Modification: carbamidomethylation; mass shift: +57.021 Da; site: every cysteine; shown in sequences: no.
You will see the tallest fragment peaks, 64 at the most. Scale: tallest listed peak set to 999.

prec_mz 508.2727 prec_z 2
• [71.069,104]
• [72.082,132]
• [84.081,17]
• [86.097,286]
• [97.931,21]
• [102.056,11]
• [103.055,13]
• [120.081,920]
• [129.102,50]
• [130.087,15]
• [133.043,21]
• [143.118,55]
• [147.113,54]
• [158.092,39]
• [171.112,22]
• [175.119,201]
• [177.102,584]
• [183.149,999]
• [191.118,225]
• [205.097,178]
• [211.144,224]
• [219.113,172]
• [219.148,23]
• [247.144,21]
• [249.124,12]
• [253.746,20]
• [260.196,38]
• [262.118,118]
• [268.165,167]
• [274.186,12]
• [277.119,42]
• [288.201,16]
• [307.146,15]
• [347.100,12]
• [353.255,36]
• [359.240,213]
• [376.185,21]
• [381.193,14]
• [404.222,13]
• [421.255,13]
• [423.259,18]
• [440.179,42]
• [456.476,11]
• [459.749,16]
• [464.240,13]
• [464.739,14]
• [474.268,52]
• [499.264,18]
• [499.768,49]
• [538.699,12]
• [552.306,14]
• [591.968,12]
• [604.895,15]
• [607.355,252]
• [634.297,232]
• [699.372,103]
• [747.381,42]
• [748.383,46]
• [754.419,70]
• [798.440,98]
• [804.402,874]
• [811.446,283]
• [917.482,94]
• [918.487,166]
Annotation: y(1) (175.119), y(2) (274.186), y(3) (421.255), y(5) (607.355), y(6) (754.419), y(7) (811.446), b(2) (205.097), b(3) (262.118), y(1)-17 (158.092), a(2) (177.102), precursor-18(2+) (499.264), imm(V) (72.082), imm(F) (120.081)
Proposed peptide: GFGFVSFVR
P(correct): 99%
Mods: none
Theoretical neutral mass: 1014.5287 Da
Bond coverage: 6 of 8
Protein match: RRM domain-containing protein (NEMVEDRAFT_v1g133070, A7SUY1)
Location: 129-137
Organism: Nematostella vectensis
Order taken from the database: G1-F2, V5-S6

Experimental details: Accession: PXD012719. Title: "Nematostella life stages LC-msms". The sample was obtained from Nematostella vectensis. The proteins had been digested by trypsin. Instrument for these spectra: Q Exactive. Multiply charged fragments may be listed at their singly charged m/z, since the data were charge-deconvoluted.